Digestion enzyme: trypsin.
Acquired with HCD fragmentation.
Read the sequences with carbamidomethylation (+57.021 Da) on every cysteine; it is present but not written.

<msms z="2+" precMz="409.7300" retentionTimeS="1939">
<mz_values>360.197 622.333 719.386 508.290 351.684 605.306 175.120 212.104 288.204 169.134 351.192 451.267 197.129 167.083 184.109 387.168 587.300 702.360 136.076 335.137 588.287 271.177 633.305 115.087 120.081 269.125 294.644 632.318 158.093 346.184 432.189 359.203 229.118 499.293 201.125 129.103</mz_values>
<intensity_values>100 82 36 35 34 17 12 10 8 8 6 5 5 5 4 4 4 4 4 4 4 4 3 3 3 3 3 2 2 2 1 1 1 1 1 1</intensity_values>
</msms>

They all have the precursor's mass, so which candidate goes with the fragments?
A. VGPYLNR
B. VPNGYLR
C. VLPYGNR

Candidate B, VPNGYLR.

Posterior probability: 99%
Marked peaks: {"imm(Y)": 136.076, "y1-NH3": 158.093, "a2": 169.134, "y1": 175.120, "internal PN-CO": 184.109, "b2": 197.129, "internal PN": 212.104, "internal PNG": 269.125, "y2-NH3": 271.177, "y2": 288.204, "internal NGY": 335.137, "y6-NH3 2+": 351.684, "y6 2+": 360.197, "internal PNGY": 432.189, "y3": 451.267, "y4": 508.290, "y5-NH3": 605.306, "y5": 622.333, "y6-NH3": 702.360, "y6": 719.386}